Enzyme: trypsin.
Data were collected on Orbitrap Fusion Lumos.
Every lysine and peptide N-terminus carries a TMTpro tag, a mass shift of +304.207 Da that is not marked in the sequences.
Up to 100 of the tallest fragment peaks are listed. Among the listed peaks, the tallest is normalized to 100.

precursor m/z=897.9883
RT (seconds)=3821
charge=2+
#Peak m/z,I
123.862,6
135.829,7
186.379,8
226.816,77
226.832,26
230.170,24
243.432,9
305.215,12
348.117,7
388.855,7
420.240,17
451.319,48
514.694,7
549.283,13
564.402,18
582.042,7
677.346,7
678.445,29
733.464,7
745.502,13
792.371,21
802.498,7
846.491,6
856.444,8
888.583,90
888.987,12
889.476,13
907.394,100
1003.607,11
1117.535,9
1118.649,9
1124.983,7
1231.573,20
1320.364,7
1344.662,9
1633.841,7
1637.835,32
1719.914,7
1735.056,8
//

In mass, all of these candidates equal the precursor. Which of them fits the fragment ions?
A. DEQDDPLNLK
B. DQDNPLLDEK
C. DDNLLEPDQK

Select A (DEQDDPLNLK).

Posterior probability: 99%
Peak labels: 907.394 b5, 888.583 y5, 451.319 y1, 678.445 y3, 792.371 b4, 1231.573 b8, 564.402 y2, 420.240 b1, 889.476 p-17(2+), 549.283 b2, 888.987 p-18(2+), 305.215 intact tag, 1003.607 y6, 1344.662 b9, 1118.649 y7, 1117.535 b7, 677.346 b3